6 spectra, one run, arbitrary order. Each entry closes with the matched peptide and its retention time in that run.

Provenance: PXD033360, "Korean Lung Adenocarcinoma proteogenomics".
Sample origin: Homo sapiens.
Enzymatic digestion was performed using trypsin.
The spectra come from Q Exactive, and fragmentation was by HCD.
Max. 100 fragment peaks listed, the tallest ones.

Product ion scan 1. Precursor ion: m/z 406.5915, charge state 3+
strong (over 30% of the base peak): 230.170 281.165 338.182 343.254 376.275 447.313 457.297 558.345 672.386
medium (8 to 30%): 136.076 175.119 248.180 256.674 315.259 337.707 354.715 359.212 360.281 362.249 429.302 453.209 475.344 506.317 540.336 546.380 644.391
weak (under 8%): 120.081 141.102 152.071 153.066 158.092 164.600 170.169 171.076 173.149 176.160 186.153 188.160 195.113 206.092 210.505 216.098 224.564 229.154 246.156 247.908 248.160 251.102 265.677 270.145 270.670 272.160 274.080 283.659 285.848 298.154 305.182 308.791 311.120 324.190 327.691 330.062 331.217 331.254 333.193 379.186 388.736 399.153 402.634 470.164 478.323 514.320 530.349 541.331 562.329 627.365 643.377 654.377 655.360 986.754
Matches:
- [TMT6plex]-LNTNVAK[TMT6plex] - 99%
Fragment assignments: internal NT (216.098), whole tag (230.170), a_1 (315.259), b_1 (343.254), y_1 (376.275), a_2 (429.302), y_2 (447.313), b_2 (457.297), a_3 (530.349), b_3-H2O (540.336), y_3 (546.380), b_3 (558.345), a_4 (644.391), b_4-H2O (654.377), b_4-NH3 (655.360), b_4 (672.386)
RT (min): 90.2

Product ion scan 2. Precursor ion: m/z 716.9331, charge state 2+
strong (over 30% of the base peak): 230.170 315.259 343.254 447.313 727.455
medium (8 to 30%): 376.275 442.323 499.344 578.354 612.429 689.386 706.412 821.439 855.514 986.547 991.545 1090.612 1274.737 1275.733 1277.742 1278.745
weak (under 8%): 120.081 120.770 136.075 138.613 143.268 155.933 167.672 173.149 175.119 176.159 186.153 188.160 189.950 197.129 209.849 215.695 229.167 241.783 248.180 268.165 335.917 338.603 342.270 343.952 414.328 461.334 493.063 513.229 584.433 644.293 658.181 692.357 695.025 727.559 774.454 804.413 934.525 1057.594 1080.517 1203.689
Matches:
- [TMT6plex]-IVGLDQMAK[TMT6plex] - 99%
Fragment assignments: whole tag (230.170), a_1 (315.259), b_1 (343.254), y_1 (376.275), a_2 (414.328), b_2 (442.323), y_2 (447.313), b_3 (499.344), y_3 (578.354), a_4 (584.433), b_4 (612.429), y_4-NH3 (689.386), y_4 (706.412), b_5 (727.455), y_5-NH3 (804.413), y_5 (821.439), b_6 (855.514), y_6 (934.525), b_7 (986.547), y_7 (991.545), b_8 (1057.594), y_8 (1090.612)
RT (min): 135.8

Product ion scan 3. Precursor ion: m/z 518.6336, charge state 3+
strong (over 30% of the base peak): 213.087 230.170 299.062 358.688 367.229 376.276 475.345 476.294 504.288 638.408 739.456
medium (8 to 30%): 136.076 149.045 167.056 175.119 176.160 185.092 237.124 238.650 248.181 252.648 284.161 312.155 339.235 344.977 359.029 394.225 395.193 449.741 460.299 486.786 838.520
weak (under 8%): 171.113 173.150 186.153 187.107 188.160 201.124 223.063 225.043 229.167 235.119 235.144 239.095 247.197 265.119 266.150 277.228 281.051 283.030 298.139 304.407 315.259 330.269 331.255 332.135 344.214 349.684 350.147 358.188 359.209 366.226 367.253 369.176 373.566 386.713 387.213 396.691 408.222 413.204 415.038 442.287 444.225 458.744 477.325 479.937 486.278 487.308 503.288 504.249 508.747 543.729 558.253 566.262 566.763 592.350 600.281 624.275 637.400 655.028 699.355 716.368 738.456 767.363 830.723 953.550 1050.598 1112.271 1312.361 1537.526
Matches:
- [TMT6plex]-HHPDVTYVK[TMT6plex] - 99%
Fragment assignments: Y immonium (136.076), internal PD-CO (185.092), internal VT (201.124), internal PD (213.087), whole tag (230.170), internal HP (235.119), internal TY-CO (237.124), b_2++ (252.648), internal TY (265.119), internal PDV (312.155), a_1 (339.235), b_4-H2O++ (349.684), internal HPD (350.147), b_4++ (358.688), b_1 (367.229), y_1 (376.276), b_5++ (408.222), internal PDVT (413.204), b_6-H2O++ (449.741), b_6++ (458.744), y_2 (475.345), a_2 (476.294), b_2-H2O (486.278), b_2 (504.288), y_3 (638.408), b_4 (716.368), y_4 (739.456), y_5 (838.520), y_6 (953.550), y_7 (1050.598)
RT (min): 66.7

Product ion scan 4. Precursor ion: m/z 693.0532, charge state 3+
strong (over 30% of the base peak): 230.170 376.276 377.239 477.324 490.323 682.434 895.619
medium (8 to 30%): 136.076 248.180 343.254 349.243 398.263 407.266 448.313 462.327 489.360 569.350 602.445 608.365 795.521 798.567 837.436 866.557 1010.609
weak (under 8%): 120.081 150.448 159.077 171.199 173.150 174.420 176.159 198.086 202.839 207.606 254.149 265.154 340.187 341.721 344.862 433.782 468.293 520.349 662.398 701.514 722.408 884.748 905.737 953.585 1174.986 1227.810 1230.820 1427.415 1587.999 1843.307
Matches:
- [TMT6plex]-IPELLASGMVDNMTK[TMT6plex] - 99%
Fragment assignments: whole tag (230.170), internal PEL (340.187), b_1 (343.254), y_1 (376.276), y_2 (477.324), b_3 (569.350), y_3 (608.365), b_4 (682.434), y_4 (722.408), b_5 (795.521), y_5 (837.436), b_6 (866.557), b_7 (953.585), b_8 (1010.609)
RT (min): 165.0

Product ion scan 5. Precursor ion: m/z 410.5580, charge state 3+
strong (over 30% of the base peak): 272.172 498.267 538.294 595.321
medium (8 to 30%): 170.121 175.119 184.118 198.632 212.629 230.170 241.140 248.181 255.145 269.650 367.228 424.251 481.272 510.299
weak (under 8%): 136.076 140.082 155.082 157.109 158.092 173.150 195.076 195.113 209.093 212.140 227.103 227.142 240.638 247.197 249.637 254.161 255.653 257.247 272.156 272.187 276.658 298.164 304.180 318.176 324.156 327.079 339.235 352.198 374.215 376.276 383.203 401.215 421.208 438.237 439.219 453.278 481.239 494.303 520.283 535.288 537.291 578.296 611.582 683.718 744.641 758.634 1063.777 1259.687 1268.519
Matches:
- [TMT6plex]-HGGGPPPEPR - 99%
Fragment assignments: internal GP (155.082), y_1-H2O (157.109), y_1-NH3 (158.092), y_1 (175.119), b_1++ (184.118), internal PP (195.113), internal PE-H2O (209.093), b_2++ (212.629), internal PE (227.103), whole tag (230.170), b_3++ (241.140), y_4++ (249.637), y_2-H2O (254.161), y_2-NH3 (255.145), b_4++ (269.650), y_2 (272.172), y_5++ (298.164), b_5++ (318.176), internal PPE (324.156), a_1 (339.235), b_1 (367.228), y_3-H2O (383.203), y_3 (401.215), internal PPPE (421.208), b_2 (424.251), a_3 (453.278), y_4-NH3 (481.239), b_3 (481.272), y_4 (498.267), a_4 (510.299), b_4-H2O (520.283), b_4 (538.294), y_5-NH3 (578.296), y_5 (595.321)
RT (min): 42.4

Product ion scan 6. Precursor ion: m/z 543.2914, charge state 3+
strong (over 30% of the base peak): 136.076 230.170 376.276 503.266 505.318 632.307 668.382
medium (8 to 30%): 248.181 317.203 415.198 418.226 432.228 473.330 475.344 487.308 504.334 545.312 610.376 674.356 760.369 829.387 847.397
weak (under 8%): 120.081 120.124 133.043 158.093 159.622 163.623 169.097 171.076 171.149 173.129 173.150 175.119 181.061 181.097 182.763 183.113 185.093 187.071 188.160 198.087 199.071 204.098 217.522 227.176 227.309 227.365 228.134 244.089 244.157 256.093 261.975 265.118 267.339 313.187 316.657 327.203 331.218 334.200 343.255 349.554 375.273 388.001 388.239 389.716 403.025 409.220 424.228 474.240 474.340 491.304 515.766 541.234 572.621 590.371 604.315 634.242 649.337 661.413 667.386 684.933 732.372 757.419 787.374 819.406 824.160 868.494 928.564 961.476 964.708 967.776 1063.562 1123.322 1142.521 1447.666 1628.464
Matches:
- [TMT6plex]-SADEQSIYEK[TMT6plex] - 99%
Fragment assignments: Y immonium (136.076), internal AD (187.071), whole tag (230.170), y_2-H2O++ (244.157), b_1 (317.203), y_1 (376.276), b_2 (388.239), y_2-H2O (487.308), b_3 (503.266), y_2 (505.318), a_4 (604.315), b_4 (632.307), y_3 (668.382), a_5 (732.372), b_5 (760.369), a_6 (819.406), b_6-H2O (829.387), b_6 (847.397), y_5 (868.494)
RT (min): 94.7